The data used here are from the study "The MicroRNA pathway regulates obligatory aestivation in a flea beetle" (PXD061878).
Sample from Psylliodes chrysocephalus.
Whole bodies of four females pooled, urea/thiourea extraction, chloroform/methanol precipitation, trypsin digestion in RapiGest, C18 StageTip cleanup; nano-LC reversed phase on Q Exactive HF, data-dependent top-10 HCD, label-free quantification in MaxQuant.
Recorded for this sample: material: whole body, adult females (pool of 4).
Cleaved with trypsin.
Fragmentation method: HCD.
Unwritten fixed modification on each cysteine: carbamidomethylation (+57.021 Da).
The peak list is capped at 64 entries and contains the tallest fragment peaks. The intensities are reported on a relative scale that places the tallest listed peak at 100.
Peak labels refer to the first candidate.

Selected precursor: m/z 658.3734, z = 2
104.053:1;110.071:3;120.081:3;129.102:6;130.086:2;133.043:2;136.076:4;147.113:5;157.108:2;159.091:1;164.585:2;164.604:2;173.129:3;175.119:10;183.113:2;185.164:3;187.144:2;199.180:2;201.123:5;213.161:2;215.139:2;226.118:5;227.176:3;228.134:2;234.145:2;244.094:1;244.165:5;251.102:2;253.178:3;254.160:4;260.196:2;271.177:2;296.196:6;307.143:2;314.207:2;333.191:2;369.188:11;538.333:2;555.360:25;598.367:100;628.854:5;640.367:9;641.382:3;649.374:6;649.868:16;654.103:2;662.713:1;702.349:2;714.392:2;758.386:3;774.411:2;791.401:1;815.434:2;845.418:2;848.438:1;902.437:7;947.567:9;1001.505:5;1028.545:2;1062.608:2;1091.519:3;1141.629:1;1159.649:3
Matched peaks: 175.119: y1+, 947.567: y8+, 1062.608: y9+, 1159.649: y10+, 254.160: b2+, 369.188: b3+, 702.349: b6+, 815.434: b7+, 1028.545: b9+, 1141.629: b10+, 157.108: y1-H2O+, 271.177: y2-NH3+, 649.374: prec-H2O++, 649.868: prec-NH3++, 136.076: imm(Y)
Possible sequences:
1. RPDGIYIVNLR 90%
Formula: C59H98N18O16; Calculated monoisotopic mass: 1314.7408 Da; Share of listed intensity explained: 23%; Backbone bonds with an ion: 7 of 10; Protein's organism: Psylliodes chrysocephalus; Observed mass: 1314.732 Da; Residues the ladder does not order: G4-Y6, V8-N9
Looks chimeric with: VTIVGSPEAQWK [z=2] - 147.113: y1+, 201.123: b2+, 314.207: b3+, 333.191: y2+, 758.386: y6+, 845.418: y7+, 902.437: y8+, 1001.505: y9+